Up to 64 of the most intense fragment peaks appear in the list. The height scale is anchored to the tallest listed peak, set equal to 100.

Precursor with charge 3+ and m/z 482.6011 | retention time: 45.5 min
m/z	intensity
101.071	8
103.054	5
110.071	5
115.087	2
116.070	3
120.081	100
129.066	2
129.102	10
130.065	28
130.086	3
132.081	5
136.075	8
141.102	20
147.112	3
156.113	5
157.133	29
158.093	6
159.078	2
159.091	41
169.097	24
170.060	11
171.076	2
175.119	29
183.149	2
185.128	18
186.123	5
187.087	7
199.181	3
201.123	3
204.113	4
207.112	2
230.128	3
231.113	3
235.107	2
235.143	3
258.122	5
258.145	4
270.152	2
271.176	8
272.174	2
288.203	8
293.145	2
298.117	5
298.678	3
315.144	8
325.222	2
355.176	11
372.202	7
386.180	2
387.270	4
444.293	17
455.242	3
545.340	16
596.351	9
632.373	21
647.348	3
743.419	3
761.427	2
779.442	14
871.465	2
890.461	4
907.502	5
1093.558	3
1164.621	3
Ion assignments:
ion	m/z
imm(Q)	101.071
imm(F)	120.081
internal AP-CO	141.102
a2	157.133
y1-NH3	158.093
internal TG	159.078
imm(W)	159.091
internal AP	169.097
y1	175.119
b2	185.128
internal FS-CO	207.112
internal AW-CO	230.128
internal FS	235.107
internal AW	258.122
internal TGV	258.145
y2-NH3	271.176
y2	288.203
internal WQ	315.144
internal PAW	355.176
internal AWQ	386.180
y3	387.270
y4	444.293
y5	545.340
y6	632.373
y7-H2O	761.427
y7	779.442
y8	907.502
y10	1164.621
Putative peptide: LAPAWQFSTGVLR (confidence 0.99)
Mods: none
Calculated monoisotopic mass: 1444.7827 Da
Error: -0.8 ppm
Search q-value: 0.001
Precursor neutral mass: 1444.781 Da

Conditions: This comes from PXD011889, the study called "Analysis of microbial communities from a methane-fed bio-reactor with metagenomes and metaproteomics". Experimental condition: organism: bioreactor microbial community (Methylocystis, Pseudoxanthomonas, Meiothermus); treatment: methane with selenate as electron acceptor. Proteins were digested with trypsin. Note that the data were acquired on Q Exactive Plus with HCD fragmentation.